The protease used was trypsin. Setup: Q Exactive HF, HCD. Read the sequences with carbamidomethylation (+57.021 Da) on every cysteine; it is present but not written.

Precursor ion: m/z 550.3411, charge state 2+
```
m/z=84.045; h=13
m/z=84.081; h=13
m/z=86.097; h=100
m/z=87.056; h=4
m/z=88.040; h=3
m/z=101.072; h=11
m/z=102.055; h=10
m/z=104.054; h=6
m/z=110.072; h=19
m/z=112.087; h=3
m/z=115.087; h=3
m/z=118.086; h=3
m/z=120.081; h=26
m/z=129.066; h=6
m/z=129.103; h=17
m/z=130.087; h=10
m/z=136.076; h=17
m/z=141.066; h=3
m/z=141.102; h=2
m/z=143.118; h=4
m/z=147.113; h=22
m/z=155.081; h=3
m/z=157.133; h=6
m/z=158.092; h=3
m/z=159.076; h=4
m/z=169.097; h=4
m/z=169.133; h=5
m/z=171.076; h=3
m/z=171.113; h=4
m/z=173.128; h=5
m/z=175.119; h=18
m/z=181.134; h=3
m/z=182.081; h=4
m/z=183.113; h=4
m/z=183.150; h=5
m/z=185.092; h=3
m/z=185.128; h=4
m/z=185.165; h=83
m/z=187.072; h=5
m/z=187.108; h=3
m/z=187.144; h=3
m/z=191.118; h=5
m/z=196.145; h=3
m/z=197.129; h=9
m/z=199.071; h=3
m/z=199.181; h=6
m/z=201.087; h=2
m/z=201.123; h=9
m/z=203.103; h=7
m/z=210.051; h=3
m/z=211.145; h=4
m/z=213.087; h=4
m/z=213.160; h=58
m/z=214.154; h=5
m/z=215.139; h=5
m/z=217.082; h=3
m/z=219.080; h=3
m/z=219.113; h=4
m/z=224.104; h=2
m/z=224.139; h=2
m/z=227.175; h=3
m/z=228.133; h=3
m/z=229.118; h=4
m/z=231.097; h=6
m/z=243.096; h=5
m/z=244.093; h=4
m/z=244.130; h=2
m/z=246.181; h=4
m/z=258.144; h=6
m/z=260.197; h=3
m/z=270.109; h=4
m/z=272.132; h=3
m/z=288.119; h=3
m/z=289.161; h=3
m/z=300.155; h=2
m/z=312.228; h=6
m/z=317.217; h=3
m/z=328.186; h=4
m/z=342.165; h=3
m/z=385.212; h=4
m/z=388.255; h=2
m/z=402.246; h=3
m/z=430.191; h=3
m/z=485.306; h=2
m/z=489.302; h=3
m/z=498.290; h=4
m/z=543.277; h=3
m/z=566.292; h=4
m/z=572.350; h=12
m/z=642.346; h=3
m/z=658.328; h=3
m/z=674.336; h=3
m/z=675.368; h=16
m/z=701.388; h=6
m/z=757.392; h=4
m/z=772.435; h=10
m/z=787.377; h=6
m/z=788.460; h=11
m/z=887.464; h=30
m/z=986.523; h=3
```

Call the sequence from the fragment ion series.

Since the precursor at m/z 550.3411 has charge 2+, its neutral mass is 1098.668 Da.

Reading from the C-terminal end, the y series starts at water plus a proton (19.018):
y1 147.113: +128.095 = K
y2 246.181: +99.068 = V
y3 317.217: +71.036 = A
y4 388.255: +71.038 = A
y5 489.302: +101.047 = T
y 675.368: +186.066 = a gap consistent with W, or A + D, or E + G
y 788.460: +113.092 = L/I
Delta mass, final y ion to intact peptide (MH+): 311.21 = an unresolved gap

The b-ion series, read from the N-terminus, with a start of 1.007 (one proton):
b2 213.160: +212.153 = a gap consistent with L/I + V
b3 312.228: +99.068 = V

These steps get as far as <gap 212.153>VL<gap 186.066>TAAVK, leaving the gaps open. L = Leu or Ile.

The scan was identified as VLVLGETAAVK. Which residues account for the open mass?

The gap of 212.153 is VL, calculated 212.152.
The gap of 186.066 is GE, calculated 186.064.
The whole peptide comes to 1098.665 Da, against 1098.668 measured.

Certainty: 0.99
Peak identities:
- y1, 147.113
- y2, 246.181
- y3, 317.217
- y4, 388.255
- y5, 489.302
- y7, 675.368
- y8, 788.460
- b2, 213.160
- b3, 312.228
- y1-H2O, 129.103
- y1-NH3, 130.087
- a2, 185.165
- internal TAA, 244.130
- internal GET-H2O, 270.109
- internal GET, 288.119
- internal LGE, 300.155
- E-H2O immonium, 84.045
- K-NH3 immonium, 84.081
- L/I immonium, 86.097
- E immonium, 102.055